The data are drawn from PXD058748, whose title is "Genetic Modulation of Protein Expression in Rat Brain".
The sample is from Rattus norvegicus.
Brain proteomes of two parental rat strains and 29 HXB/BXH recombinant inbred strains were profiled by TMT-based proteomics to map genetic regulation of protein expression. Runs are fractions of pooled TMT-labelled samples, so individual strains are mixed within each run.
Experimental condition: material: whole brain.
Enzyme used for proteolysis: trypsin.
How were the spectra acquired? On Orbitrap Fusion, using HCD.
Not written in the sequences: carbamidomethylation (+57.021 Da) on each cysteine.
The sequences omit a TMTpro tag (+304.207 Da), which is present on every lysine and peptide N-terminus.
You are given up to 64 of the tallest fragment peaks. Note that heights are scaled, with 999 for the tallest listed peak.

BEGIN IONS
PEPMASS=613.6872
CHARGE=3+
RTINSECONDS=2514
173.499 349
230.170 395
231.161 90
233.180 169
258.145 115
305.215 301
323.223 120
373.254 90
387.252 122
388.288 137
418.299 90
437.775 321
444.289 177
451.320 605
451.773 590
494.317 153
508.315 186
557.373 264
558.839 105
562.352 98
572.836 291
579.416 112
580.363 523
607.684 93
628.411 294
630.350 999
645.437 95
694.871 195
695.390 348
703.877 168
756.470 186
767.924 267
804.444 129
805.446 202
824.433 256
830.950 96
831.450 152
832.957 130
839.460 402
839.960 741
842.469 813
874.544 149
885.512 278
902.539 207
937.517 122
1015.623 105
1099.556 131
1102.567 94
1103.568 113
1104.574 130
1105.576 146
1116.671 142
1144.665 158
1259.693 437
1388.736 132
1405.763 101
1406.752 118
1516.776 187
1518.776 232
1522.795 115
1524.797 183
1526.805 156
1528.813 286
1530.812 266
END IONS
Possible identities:
* RLAQELEDEK 99%
Calculated mass: 1838.0395 Da
Precursor mass error: +0.2 ppm
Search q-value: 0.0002
Protein: Phosphoacetylglucosamine mutase (Pgm3, A6I1U8)
Location: 389-398
Order taken from the database: L2-A3
Fragment assignments:
b1^2+: 231.161
tag ion: 305.215
b3^2+: 323.223
b4^2+: 387.252
y1: 451.320
b5^2+: 451.773
b6^2+: 508.315
b2-NH3: 557.373
y2-H2O: 562.352
b7^2+: 572.836
y2: 580.363
prec-H2O^3+: 607.684
b3-NH3: 628.411
b8^2+: 630.350
b3: 645.437
b9^2+: 694.871
y3: 695.390
b4-NH3: 756.470
y4: 824.433
a5: 874.544
b5-NH3: 885.512
b5: 902.539
y5: 937.517
b6: 1015.623
a7: 1116.671
b7: 1144.665
b8: 1259.693
b9: 1388.736